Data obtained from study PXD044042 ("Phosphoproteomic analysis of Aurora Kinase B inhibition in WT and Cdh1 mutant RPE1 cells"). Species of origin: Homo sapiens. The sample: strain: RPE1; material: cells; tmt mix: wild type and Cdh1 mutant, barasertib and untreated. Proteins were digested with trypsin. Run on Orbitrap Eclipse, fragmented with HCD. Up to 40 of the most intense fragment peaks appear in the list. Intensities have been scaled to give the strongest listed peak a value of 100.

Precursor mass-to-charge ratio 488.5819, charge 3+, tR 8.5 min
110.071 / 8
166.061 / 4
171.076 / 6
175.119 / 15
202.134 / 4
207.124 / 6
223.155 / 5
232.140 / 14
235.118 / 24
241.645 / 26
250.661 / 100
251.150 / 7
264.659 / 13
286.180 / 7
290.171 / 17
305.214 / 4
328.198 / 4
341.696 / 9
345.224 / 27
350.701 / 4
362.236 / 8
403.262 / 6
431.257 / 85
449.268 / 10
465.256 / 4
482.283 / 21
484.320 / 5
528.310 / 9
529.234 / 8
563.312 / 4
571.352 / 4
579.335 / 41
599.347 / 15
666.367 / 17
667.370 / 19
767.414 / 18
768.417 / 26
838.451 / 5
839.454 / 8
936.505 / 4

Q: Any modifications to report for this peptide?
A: Yes: a TMTpro tag on the N-terminus and phosphorylation on S2.

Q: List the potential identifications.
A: (+304.21)-GS(+79.97)PATSPHLGR (99%)

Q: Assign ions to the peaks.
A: 175.119: y(1), 232.140: y(2), 345.224: y(3), 482.283: y(4), 241.645: y(4) 2+, 579.335: y(5), 290.171: y(5) 2+, 666.367: y(6), 767.414: y(7), 838.451: y(8), 362.236: b(1), 529.234: b(2), 328.198: y(3)-NH3, 465.256: y(4)-NH3, 431.257: b(2)-H3PO4, 528.310: b(3)-H3PO4, 599.347: b(4)-H3PO4, 207.124: int(PH-CO), 223.155: int(HL-CO), 235.118: int(PH), 251.150: int(HL), 110.071: H immonium, 305.214: intact tag

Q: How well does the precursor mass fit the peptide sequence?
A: The calculated m/z equals 488.5824; accordingly, the error equals -1.1 ppm.

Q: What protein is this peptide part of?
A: Ras and Rab interactor 1 (RIN1, Q13671), residues 332 to 342.